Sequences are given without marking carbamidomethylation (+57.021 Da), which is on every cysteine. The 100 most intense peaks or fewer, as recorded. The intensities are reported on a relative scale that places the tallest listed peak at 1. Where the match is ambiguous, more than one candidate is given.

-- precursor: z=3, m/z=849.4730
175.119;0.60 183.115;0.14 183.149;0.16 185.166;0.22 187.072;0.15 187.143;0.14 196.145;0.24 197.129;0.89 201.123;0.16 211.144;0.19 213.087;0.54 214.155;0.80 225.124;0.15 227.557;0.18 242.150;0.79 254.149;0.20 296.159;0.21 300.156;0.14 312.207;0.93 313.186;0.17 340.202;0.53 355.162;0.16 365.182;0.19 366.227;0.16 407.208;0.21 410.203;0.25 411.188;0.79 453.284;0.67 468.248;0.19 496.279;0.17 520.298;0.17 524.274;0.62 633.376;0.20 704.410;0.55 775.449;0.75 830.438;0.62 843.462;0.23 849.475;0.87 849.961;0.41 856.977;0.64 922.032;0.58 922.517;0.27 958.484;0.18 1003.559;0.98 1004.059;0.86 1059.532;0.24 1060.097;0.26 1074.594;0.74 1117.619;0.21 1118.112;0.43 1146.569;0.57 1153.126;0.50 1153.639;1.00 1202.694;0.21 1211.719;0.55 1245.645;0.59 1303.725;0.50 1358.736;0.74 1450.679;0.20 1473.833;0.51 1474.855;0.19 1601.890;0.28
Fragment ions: 175.119 -> y1; 187.072 -> AD internal; 214.155 -> a2; 225.124 -> b2-NH3; 242.150 -> b2; 296.159 -> b3-NH3; 300.156 -> LAD internal; 313.186 -> b3; 407.208 -> y3; 410.203 -> b4-H2O; 411.188 -> b4-NH3; 520.298 -> y4; 524.274 -> b5-NH3; 633.376 -> y5; 704.410 -> y6; 775.449 -> y7; 843.462 -> parent-H2O 3+; 849.475 -> parent 3+; 856.977 -> y16-NH3 2+; 922.032 -> y17 2+; 1003.559 -> y18 2+; 1004.059 -> y18 2+ iso1; 1060.097 -> y19 2+; 1074.594 -> y10; 1117.619 -> y20 2+; 1118.112 -> y20 2+ iso1; 1153.126 -> y21 2+; 1202.694 -> y11; 1303.725 -> y12; 1473.833 -> y14; 1601.890 -> y15
Peptide: QLADIYLQQGLTKDALAALITMR
Probability correct: 0.99
Alternatives: none
Modifications: none | Molecular formula: C113H192N30O34S | Theoretical neutral mass: 2545.3938 Da | Mass error: +1.3 ppm | Bond coverage: 16 of 22 | Source protein: Conserved domain protein (MXAN_5036, Q1D2D2) | Residues: 109-131 | Species: Myxococcus xanthus | Order taken from the database: Q1-L2, L7-Q8, G10-L11, D14-L16, T21-M22

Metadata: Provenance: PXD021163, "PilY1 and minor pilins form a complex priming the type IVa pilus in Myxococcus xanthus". The sample is from Myxococcus xanthus DK 1622. The sample: strain: DK1622 derivative. The protease here was trypsin. Analysis was carried out on Q Exactive.